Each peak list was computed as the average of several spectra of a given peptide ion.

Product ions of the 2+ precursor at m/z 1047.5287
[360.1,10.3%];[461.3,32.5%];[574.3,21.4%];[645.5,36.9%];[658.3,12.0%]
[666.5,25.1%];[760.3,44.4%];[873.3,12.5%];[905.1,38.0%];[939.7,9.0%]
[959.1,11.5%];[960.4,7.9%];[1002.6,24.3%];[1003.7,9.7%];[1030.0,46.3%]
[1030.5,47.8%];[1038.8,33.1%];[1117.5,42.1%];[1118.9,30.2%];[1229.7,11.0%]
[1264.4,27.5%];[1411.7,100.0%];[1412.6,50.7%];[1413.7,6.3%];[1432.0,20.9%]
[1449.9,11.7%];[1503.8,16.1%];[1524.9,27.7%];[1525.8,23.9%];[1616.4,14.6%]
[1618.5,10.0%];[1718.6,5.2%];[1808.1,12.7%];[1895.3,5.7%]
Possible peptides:
1. QASPSVIFFDEIDALTANR (99%)
Modified residues: none
Chemical formula: C93H144N24O31
Monoisotopic mass: 2093.0429 Da
Bond coverage: 12 of 18
Fragment ions:
[360.1,10.3%] (y3);[461.3,32.5%] (y4);[574.3,21.4%] (y5);[645.5,36.9%] (y6);[658.3,12.0%] (unassigned)
[666.5,25.1%] (b7-NH3);[760.3,44.4%] (y7);[873.3,12.5%] (y8);[905.1,38.0%] (unassigned);[939.7,9.0%] (unassigned)
[959.1,11.5%] (unassigned);[960.4,7.9%] (b9-NH3);[1002.6,24.3%] (y9);[1003.7,9.7%] (y9 M+1);[1030.0,46.3%] (unassigned)
[1030.5,47.8%] (unassigned);[1038.8,33.1%] (p-H2O++);[1117.5,42.1%] (y10);[1118.9,30.2%] (unassigned);[1229.7,11.0%] (unassigned)
[1264.4,27.5%] (y11);[1411.7,100.0%] (y12);[1412.6,50.7%] (y12 M+1);[1413.7,6.3%] (unassigned);[1432.0,20.9%] (unassigned)
[1449.9,11.7%] (b13);[1503.8,16.1%] (b14-NH3);[1524.9,27.7%] (y13);[1525.8,23.9%] (y13 M+1);[1616.4,14.6%] (unassigned)
[1618.5,10.0%] (unassigned);[1718.6,5.2%] (unassigned);[1808.1,12.7%] (y16);[1895.3,5.7%] (unassigned)

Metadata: This one is from Schizosaccharomyces pombe. These are CID spectra. Fragments were measured at unit resolution, so match them within 0.5 m/z.